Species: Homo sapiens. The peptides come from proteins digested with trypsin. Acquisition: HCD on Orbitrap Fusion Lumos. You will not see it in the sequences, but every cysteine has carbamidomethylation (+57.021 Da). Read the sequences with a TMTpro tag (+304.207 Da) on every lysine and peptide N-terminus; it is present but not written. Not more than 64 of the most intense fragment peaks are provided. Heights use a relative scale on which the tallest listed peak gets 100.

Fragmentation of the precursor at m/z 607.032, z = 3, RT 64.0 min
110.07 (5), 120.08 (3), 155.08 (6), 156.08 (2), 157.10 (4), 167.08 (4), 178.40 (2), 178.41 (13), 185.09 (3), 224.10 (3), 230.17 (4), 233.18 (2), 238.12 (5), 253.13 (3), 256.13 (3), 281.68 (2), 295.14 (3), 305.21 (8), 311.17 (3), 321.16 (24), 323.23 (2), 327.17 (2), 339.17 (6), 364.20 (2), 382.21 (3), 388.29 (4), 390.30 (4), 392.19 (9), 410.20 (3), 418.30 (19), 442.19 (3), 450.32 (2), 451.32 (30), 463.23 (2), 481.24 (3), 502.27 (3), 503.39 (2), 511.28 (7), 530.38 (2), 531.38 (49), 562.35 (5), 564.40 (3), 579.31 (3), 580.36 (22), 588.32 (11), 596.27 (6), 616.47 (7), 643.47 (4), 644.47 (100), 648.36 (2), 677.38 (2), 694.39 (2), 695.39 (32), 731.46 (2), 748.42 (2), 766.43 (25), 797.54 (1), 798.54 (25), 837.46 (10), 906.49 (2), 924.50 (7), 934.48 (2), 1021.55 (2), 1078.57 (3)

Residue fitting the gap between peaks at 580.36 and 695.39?
The gap is 115.03, which matches aspartate (D), residue mass 115.03.

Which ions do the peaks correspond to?
155.08 -> internal PG, 157.10 -> internal PS-28, 167.08 -> internal PS-18, 185.09 -> internal PS, 238.12 -> internal PSA-18, 256.13 -> internal PSA, 281.68 -> y2-18(2+), 305.21 -> whole tag, 327.17 -> internal PSAA, 339.17 -> internal PGPS, 390.30 -> a1, 410.20 -> internal PGPSA, 418.30 -> b1, 442.19 -> internal PSAAD, 451.32 -> y1, 481.24 -> internal PGPSAA, 502.27 -> y7-18(2+), 503.39 -> a2, 511.28 -> y7(2+), 531.38 -> b2, 562.35 -> y2-18, 579.31 -> y9-18(2+), 580.36 -> y2, 588.32 -> y9(2+), 616.47 -> a3, 644.47 -> b3, 677.38 -> y3-18, 695.39 -> y3, 748.42 -> y4-18, 766.43 -> y4, 798.54 -> b5, 837.46 -> y5, 906.49 -> y6-18, 924.50 -> y6, 1021.55 -> y7, 1078.57 -> y8

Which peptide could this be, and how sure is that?
- LLLPGPSAADEK, 99%

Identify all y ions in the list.
y1, y2, y3, y4, y5, y6, y7, y8 and y9.

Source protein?
Peptidyl-prolyl cis-trans isomerase B (PPIB, P23284), residues 25 to 36.

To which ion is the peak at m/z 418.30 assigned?
m/z: 418.30 | Ion: b1 | Description: the first residue (L), charge 1+

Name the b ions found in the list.
b1, b2, b3 and b5.